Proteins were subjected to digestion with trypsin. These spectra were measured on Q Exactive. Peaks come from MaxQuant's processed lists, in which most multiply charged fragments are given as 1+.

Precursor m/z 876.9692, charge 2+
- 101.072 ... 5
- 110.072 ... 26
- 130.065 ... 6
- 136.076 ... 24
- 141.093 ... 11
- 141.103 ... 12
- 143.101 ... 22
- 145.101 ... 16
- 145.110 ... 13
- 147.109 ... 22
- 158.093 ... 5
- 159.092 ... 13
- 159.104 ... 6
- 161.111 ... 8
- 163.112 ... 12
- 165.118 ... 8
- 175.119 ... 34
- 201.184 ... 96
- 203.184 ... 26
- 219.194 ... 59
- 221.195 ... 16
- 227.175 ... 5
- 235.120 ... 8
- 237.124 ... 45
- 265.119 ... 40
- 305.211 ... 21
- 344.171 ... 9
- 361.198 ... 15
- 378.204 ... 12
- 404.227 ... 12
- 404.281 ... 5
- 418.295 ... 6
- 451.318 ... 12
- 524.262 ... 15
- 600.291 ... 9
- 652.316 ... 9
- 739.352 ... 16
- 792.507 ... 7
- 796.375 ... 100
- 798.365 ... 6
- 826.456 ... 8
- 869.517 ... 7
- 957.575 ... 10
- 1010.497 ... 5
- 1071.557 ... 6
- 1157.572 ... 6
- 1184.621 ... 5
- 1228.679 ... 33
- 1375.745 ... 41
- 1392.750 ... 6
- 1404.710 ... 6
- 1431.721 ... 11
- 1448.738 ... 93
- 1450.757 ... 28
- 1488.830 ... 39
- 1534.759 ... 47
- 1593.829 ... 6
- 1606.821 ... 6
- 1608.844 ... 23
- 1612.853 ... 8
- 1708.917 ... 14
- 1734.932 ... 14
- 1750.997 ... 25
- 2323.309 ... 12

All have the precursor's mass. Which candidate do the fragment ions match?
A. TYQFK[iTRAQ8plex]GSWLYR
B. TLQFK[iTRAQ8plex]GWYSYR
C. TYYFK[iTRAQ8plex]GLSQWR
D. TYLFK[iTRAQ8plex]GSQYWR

D
Per candidate, the matched b and y ions number 4 for A, 2 for B, 6 for C and 14 for D.

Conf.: 99%
Fragment assignments: 101.072 is immonium Q | 136.076 is immonium Y | 158.093 is y1-NH3 | 159.092 is immonium W | 175.119 is y1 | 237.124 is a2 | 265.119 is b2 | 305.211 is cleaved tag | 344.171 is y2-NH3 | 361.198 is y2 | 378.204 is b3 | 524.262 is y3 | 652.316 is y4 | 739.352 is y5 | 796.375 is y6 | 826.456 is y10²⁺ | 957.575 is b5 | 1228.679 is y7 | 1375.745 is y8 | 1392.750 is b9 | 1488.830 is y9